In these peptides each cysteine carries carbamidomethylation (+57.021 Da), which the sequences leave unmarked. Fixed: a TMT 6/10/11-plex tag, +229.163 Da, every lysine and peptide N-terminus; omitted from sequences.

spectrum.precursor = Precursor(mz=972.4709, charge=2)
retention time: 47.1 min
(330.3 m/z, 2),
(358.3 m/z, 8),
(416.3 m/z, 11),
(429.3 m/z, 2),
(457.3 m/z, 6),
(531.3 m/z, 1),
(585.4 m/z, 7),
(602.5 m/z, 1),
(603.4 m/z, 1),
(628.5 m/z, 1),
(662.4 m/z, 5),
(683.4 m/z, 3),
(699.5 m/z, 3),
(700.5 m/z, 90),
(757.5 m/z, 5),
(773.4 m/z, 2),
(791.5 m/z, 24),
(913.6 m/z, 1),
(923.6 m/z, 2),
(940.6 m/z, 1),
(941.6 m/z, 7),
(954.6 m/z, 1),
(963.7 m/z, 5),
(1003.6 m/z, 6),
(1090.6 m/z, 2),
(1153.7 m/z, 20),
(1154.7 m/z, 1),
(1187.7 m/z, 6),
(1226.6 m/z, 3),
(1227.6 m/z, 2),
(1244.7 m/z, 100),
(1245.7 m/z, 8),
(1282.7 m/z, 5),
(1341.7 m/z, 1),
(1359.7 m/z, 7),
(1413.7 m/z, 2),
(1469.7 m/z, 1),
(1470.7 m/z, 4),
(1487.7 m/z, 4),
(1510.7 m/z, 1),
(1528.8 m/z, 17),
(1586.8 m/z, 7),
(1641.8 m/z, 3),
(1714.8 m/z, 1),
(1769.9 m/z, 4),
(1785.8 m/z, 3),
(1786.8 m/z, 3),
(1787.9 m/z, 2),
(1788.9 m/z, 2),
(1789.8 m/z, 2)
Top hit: QVQN[Deamidated]GPSPDEMDIQR (99%)
Calculated monoisotopic mass: 1942.9257 Da
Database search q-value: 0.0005
Organism: Homo sapiens
Measured neutral mass: 1942.927 Da
Residues the ladder does not order: P8-D9
Fragment annotation: 330.3 = a1 | 358.3 = b1 | 416.3 = y3 | 457.3 = b2 | 531.3 = y4 | 585.4 = b3 | 662.4 = y5 | 683.4 = b4-NH3 | 700.5 = b4 | 757.5 = b5 | 773.4 = y6-H2O | 791.5 = y6 | 923.6 = b7-H2O | 941.6 = b7 | 963.7 = parent-H2O(2+) | 1003.6 = y8 | 1090.6 = y9 | 1153.7 = b9 | 1154.7 = b9+i | 1187.7 = y10 | 1226.6 = y11-H2O | 1244.7 = y11 | 1245.7 = y11+i | 1282.7 = b10 | 1341.7 = y12-H2O | 1359.7 = y12 | 1413.7 = b11 | 1469.7 = y13-H2O | 1470.7 = y13-NH3 | 1487.7 = y13 | 1510.7 = b12-H2O | 1528.8 = b12 | 1586.8 = y14 | 1641.8 = b13 | 1769.9 = b14

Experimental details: In terms of species, the sample is from Homo sapiens. Sample conditions: run type: fraction series; strain: Jurkat; material: cells; health: T-cell acute lymphoblastic leukemia cell line; time: 4 hours; tmt channels: vehicle (DMSO) x3, ALV1 1 µM, ALV2 1 µM; fraction: 16. Cleavage enzyme: trypsin. Note that the data were acquired on Orbitrap Fusion Lumos with CID fragmentation. Fragment tolerance: 0.5 m/z.